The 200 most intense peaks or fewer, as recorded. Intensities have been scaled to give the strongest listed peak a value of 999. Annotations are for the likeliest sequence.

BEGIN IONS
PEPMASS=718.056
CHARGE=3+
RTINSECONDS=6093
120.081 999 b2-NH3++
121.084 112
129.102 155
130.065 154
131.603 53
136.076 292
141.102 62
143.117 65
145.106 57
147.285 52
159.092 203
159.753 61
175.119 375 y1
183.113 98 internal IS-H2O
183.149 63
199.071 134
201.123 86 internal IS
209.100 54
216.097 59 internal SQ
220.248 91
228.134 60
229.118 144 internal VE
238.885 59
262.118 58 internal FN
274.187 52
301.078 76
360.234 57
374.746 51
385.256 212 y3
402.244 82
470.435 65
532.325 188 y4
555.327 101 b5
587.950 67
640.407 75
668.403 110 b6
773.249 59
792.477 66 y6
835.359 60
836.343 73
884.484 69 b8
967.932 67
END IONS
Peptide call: RVEGLISESQFNFLFPLR 90%
Molecular formula: C100H154N26O27; Calculated mass: 2151.1477 Da; Bonds covered: 7 of 17; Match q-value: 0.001

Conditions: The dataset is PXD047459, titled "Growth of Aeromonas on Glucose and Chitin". Organisms in this study: Aeromonas bestiarum and Aeromonas rivuli. Enzymatic digestion was performed using trypsin. Fragmentation was carried out by HCD, with Q Exactive HF as the instrument.